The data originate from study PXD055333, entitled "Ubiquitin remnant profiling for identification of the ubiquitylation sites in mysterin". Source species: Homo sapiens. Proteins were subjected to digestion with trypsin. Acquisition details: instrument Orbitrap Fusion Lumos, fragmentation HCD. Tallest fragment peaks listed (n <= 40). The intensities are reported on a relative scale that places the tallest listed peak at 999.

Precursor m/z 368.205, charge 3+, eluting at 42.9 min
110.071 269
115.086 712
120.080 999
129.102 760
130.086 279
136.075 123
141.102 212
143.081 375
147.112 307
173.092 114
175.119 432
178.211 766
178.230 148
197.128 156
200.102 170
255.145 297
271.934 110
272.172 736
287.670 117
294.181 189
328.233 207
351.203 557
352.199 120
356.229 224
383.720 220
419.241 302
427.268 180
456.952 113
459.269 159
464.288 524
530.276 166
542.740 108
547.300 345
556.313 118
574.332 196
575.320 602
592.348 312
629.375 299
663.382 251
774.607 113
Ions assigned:
y1: 175.119
y2: 272.172
y3: 419.241
y4: 547.300
b2: 356.229
b3: 427.268
b4: 556.313
y2-NH3: 255.145
y4-NH3: 530.276
a2: 328.233
F immonium: 120.080
First choice: K[GG]LAEQFPR
ID confidence: 0.99
Runners-up: -
PTMs: a diglycine remnant of ubiquitin on K1 | Chemical formula: C49H79N15O14 | Monoisotopic mass: 1101.5931 Da | Intensity explained: 32% | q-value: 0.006 | From protein: Transcription factor BTF3 homolog 4 (BTF3L4, Q96K17) | Taxon: Homo sapiens | Neutral mass: 1101.593 Da | Order not shown by the fragments: K1-L2